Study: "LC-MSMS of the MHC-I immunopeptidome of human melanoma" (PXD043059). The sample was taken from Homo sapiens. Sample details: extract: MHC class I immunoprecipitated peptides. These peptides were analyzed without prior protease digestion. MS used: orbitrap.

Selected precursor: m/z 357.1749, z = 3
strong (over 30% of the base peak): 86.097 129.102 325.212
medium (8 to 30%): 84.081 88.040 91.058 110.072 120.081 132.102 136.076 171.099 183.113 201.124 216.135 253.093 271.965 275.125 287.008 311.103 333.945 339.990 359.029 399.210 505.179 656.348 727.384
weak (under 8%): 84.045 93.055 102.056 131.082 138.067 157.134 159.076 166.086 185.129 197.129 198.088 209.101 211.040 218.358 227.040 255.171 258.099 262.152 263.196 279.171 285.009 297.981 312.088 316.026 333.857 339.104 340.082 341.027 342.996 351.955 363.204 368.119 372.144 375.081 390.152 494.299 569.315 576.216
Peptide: HHDDASKFI
Probability: 0.99
Elemental formula: C47H68N14O15; Calculated mass: 1068.4989 Da; Error: +3.7 ppm; Cleavages seen: 6 of 8; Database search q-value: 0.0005; Observed mass: 1068.503 Da
Assignments:
132.102	y1 +I
279.171	y2 +F
494.299	y4 +SK
275.125	b2 +HH
138.067	b2++
390.152	b3 +D
505.179	b4 +D
253.093	b4++
576.216	b5 +A
372.144	b3-H2O
363.204	internal SKF
368.119	internal HDD
84.081	Imm-K-NH3
86.097	Imm-L/I
88.040	Imm-D
110.072	Imm-H
120.081	Imm-F